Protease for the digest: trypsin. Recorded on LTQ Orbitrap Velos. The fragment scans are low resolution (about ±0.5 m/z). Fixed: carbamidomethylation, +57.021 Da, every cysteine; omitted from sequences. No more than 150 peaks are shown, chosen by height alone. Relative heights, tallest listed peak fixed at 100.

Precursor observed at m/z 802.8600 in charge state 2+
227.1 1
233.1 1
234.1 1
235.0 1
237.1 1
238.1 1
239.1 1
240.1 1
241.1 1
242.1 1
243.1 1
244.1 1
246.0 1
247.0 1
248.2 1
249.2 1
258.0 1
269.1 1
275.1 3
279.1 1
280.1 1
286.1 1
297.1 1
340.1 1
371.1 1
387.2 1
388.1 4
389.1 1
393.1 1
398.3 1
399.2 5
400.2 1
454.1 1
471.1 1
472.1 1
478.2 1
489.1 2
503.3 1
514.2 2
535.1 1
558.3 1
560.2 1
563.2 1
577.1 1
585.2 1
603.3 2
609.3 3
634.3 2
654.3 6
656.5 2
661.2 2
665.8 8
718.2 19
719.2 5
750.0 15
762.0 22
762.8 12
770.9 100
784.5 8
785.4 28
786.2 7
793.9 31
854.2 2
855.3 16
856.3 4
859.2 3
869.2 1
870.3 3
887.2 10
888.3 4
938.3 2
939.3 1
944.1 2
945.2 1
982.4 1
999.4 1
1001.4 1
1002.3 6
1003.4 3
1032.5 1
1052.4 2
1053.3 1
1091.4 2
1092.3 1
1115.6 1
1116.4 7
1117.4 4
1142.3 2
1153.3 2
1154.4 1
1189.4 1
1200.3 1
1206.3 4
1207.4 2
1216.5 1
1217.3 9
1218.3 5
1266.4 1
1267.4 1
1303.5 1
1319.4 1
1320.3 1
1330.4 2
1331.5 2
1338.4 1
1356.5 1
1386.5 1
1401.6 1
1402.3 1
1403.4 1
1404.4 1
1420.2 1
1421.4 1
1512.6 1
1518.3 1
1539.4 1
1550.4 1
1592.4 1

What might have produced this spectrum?
NCLTNFHGM[Oxidation]DLTR[Label:13C(6)15N(4)] [firm]

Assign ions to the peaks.
- 793.9: precursor-H2O++
- 718.2: y6
- 855.3: y7
- 750.0: b6
- 887.2: b7
- 1217.3: y10
- 665.8: y11++
- 1116.4: y9
- 1002.3: y8
- 399.2: y3
- 1218.3: y10 M+1
- 719.2: y6 M+1
- 1206.3: b10
- 888.3: b7 M+1
- 856.3: y7 M+1
- 388.1: b3
- 1117.4: y9 M+1
- 1003.4: y8 M+1
- 609.3: y10++
- 870.3: b7-NH3
- 859.2: a7
- 275.1: b2
- 1207.4: b10 M+1
- 1330.4: y11
- 514.2: y4
- 489.1: b4
- 1331.5: y11 M+1
- 389.1: b3 M+1
- 400.2: y3 M+1

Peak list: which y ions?
y3, y4, y6, y7, y8, y9, y10 and y11.